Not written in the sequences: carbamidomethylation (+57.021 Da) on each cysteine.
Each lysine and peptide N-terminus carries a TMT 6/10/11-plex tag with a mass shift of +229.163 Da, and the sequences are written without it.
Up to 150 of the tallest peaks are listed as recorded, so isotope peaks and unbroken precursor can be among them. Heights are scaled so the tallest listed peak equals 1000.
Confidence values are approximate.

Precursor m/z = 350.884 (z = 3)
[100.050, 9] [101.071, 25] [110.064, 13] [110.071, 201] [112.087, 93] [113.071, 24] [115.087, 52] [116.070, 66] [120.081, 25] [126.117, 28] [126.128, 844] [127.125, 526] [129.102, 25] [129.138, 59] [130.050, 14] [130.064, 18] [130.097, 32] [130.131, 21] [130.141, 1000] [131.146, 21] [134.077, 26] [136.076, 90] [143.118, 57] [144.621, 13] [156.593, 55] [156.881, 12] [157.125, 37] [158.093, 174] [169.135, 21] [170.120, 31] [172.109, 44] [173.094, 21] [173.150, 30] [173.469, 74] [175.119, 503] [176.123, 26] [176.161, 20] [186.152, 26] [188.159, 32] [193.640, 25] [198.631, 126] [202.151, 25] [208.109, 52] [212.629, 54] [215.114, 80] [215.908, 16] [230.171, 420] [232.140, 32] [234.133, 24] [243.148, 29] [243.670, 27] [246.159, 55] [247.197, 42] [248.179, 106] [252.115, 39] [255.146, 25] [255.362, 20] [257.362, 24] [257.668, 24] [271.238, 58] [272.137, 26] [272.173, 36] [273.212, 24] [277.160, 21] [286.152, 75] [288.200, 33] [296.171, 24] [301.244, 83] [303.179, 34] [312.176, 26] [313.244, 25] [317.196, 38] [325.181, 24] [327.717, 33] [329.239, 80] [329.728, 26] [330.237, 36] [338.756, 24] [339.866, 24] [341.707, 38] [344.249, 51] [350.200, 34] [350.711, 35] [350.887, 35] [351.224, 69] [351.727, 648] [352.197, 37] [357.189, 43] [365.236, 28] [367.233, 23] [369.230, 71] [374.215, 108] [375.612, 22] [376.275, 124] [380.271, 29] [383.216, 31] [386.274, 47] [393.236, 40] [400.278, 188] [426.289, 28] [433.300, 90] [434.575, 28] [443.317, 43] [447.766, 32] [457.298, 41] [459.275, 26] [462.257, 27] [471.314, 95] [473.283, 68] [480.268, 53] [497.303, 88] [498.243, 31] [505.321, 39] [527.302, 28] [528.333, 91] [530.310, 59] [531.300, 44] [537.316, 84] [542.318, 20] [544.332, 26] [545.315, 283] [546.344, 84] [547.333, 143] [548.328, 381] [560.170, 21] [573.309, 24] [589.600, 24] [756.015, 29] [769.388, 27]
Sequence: RQAPPPR
Reliability: 85%
Share of listed intensity explained: 42%
Bonds covered: 5 of 6
Taxon: Chlamydomonas reinhardtii
Residues the ladder does not order: A3-P4
Labelled peaks:
  101.071 imm Q
  112.087 imm R-17
  126.117 reporter
  126.128 reporter
  127.125 reporter
  129.138 reporter
  130.131 reporter
  130.141 reporter
  131.146 reporter
  158.093 y1-17
  175.119 y1
  176.123 y1 13C
  193.640 b1^2
  230.171 cleaved tag
  255.146 y2-17
  257.668 b2^2
  272.173 y2
  341.707 b4^2
  350.887 precursor^3
  369.230 y3
  386.274 b1
  497.303 b2-17
  537.316 y5

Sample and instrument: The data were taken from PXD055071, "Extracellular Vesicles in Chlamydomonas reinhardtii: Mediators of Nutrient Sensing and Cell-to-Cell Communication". Sample: Chlamydomonas reinhardtii. Digestion protease: trypsin. Instrument used: Orbitrap Fusion. Fragmentation used: HCD.